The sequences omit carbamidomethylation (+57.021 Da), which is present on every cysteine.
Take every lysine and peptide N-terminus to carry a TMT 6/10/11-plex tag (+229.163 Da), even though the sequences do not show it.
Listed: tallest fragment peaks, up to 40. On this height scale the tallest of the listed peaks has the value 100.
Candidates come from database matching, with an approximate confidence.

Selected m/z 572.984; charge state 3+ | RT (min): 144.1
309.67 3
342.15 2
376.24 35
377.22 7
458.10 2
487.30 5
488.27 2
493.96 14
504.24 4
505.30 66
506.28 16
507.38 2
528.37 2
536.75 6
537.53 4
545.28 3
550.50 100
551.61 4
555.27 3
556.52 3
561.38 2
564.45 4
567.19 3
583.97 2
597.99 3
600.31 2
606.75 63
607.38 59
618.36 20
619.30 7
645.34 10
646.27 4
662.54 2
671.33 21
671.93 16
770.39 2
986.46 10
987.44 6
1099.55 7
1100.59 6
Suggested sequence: TGGEAPEDLLEK
How sure: 99%
Competing matches: none
Chemical formula: C69[13C]8H127N15[15N]2O26
Share of listed intensity explained: 78%
Bond coverage: 5 of 11
Protein: Thimet oligopeptidase (Thop1, P24155)
Residues: 527-538
Measured neutral mass: 1715.930 Da
Explained peaks: 309.67 is y3²⁺, 376.24 is y1, 377.22 is y1 13C, 487.30 is y2-H2O, 488.27 is y2-H2O 13C, 493.96 is b8²⁺, 505.30 is y2, 506.28 is y2 13C, 536.75 is y7²⁺, 550.50 is b9²⁺, 597.99 is b10-H2O²⁺, 600.31 is y3-H2O, 606.75 is b10²⁺, 618.36 is y3, 619.30 is y3 13C, 645.34 is b5, 646.27 is b5 13C, 671.33 is b11²⁺, 986.46 is b8, 987.44 is b8 13C, 1099.55 is b9, 1100.59 is b9 13C

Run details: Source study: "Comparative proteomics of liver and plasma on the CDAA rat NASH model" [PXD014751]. Biological source: Rattus norvegicus. The sample: strain: Han Wistar (RjHan:WI); time: 12 weeks on diet; diet: CDAA and CSAA animals mixed in one TMT plex. The peptides come from proteins digested with trypsin. Fragmentation was carried out by CID, with Orbitrap Fusion Lumos as the instrument. Fragment tolerance: 0.5 m/z.